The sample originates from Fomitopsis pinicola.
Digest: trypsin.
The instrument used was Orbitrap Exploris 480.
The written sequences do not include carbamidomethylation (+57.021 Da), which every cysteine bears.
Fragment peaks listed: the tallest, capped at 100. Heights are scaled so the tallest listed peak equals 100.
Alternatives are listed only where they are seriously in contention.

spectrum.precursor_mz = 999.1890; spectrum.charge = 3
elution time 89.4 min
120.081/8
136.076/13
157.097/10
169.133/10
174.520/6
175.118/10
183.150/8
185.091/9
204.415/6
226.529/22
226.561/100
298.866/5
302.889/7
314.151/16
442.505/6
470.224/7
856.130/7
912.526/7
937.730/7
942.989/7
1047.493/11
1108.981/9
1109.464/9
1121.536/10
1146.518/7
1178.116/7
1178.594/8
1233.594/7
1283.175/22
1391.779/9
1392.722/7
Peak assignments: 175.118: y(1) +R | 1391.779: y(12) | 942.989: y(17)++ | 1121.536: y(21)++ | 1178.116: y(22)++ +I | 1283.175: y(24)++ +PI | 314.151: b(3)-H2O | 120.081: F immonium | 136.076: Y immonium
Rank 1: FSPVPIINAGDGIGEHPTQALLDTYTIR (0.60); else something unlisted (0.40)